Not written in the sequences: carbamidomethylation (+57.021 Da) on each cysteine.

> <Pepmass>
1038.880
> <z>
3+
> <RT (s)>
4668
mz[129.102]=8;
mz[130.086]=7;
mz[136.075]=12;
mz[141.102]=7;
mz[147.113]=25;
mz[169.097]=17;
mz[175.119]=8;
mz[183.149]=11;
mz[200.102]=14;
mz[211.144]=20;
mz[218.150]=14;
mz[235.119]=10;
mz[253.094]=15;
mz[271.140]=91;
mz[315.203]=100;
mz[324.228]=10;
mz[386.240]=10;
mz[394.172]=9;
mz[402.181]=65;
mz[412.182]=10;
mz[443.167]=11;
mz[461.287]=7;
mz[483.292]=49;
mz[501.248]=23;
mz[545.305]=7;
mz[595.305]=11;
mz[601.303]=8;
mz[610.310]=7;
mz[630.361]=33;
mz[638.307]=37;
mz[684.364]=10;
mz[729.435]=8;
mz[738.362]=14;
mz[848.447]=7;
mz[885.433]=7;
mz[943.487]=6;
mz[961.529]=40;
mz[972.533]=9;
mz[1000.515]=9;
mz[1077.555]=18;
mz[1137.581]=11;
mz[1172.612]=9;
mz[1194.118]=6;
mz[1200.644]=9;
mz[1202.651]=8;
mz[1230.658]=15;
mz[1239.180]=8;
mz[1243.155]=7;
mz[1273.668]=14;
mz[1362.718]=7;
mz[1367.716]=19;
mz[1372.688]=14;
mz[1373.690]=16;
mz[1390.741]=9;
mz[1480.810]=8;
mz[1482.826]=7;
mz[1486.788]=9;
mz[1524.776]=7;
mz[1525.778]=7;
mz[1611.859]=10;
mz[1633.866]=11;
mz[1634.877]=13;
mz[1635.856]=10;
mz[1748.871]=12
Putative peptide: (+43.01)-GVAMVHPLLPGSSTIMIHDLCLVFPAPAK, 0.99
Modifications: carbamylation on the N-terminus; Elemental formula: C141H228N36O37S3; Theoretical neutral mass: 3113.6228 Da; Bond coverage: 20 of 28; Neutral mass: 3113.618 Da; Residues whose order the peaks leave open: G1-V2, P7-L8, P10-S12, S13-I15, L20-L22
Fragment ions: y3 = 315.203; b3 = 271.140; b4 = 402.181; y5 = 483.292; b9 = 961.529; b6 = 638.307; y6 = 630.361; y1 = 147.113; b5 = 501.248; internal-PL = 211.144; y12 = 1367.716; y20++ = 1077.555; internal-PA = 169.097; b14-H2O M+1 = 1373.690; y11 = 1230.658; internal-HD = 253.094; y2 = 218.150; b2 = 200.102; b14-H2O = 1372.688; internal-PL-CO = 183.149; y12++ = 684.364; internal-HP = 235.119; y4 = 386.240; y14 = 1611.859; internal-PLL = 324.228; b19++ = 1000.515; y13 = 1480.810; y7 = 729.435; y1-H2O = 129.102; y23++ = 1239.180; b12 = 1202.651; internal-HPLL = 461.287; b23++ = 1243.155; b8 = 848.447; internal-PA-CO = 141.102; y1-NH3 = 130.086; a6 = 610.310

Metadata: The sample analysed here came from Homo sapiens. Sample conditions: clinical group: histologically normal; time: adult; material: monocytes; extract: basic reversed-phase peptide fractionation; method: basic reversed-phase fractionation, LTQ Orbitrap Elite; fraction: 06. The peptides come from proteins digested with trypsin. For these spectra the fragmentation method was HCD.